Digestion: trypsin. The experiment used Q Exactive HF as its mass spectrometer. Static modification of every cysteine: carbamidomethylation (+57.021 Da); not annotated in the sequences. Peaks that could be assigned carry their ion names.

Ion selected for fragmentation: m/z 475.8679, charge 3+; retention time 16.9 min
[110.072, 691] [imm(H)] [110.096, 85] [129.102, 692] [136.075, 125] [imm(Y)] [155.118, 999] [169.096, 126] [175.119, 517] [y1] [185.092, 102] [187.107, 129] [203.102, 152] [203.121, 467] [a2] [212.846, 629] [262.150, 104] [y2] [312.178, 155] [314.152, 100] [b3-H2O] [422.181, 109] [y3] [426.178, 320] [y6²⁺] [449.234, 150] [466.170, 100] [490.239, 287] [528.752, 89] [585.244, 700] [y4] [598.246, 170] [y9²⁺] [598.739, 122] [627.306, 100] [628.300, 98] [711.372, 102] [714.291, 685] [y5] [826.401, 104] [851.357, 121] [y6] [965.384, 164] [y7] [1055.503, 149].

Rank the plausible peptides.
  VMTENHEYCSR [99%]

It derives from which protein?
CYRIA/CYRIB Rac1 binding domain-containing protein (DPMN_083434, A0A9D3Y9B9), residues 237 to 247.

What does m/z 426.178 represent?
Peak m/z 426.178 -> y6²⁺: the last 6 residues (HEYCSR), charge 2+.